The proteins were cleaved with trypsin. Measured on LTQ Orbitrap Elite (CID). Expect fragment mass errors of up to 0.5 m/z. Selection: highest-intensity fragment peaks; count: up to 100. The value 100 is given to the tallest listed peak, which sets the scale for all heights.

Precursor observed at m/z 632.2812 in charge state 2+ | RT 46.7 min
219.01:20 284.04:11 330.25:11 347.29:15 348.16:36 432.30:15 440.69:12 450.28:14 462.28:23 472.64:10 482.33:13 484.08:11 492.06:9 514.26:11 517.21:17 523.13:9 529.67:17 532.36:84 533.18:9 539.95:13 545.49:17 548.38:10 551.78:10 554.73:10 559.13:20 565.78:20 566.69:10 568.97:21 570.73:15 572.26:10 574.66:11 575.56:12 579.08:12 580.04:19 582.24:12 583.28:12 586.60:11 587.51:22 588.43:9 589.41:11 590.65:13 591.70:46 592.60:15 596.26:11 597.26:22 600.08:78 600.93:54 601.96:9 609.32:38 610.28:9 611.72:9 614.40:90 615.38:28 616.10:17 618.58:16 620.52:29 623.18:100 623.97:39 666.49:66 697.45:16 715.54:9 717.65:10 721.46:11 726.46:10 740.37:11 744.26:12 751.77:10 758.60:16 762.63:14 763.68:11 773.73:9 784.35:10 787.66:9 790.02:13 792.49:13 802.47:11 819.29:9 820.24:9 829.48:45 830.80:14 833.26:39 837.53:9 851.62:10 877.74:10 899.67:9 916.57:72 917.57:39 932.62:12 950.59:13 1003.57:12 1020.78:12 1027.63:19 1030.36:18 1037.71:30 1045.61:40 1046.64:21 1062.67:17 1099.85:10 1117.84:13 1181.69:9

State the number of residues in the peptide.
Number of residues: 11.

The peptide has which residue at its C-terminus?
Lysine, symbol K.

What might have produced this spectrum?
M[Oxidation]AESYGFDISK
Assignment confidence: 99%
Not ruled out: none close

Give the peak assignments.
219.01 → b2
330.25 → b3-H2O or y3-NH3
347.29 → y3
348.16 → b3
462.28 → y4
609.32 → y5
610.28 → y5+i
623.18 → precursor-H2O^2
666.49 → y6
784.35 → b7-H2O
802.47 → b7
829.48 → y7
916.57 → y8
917.57 → y8+i
1030.36 → b9
1045.61 → y9
1046.64 → y9+i

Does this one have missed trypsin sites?
There are none.

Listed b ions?
b2, b3, b7 and b9.

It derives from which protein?
Formate acetyltransferase (plfB, A0AAX3H071), residues 225 to 235; it is shared, with other genes numbering 2.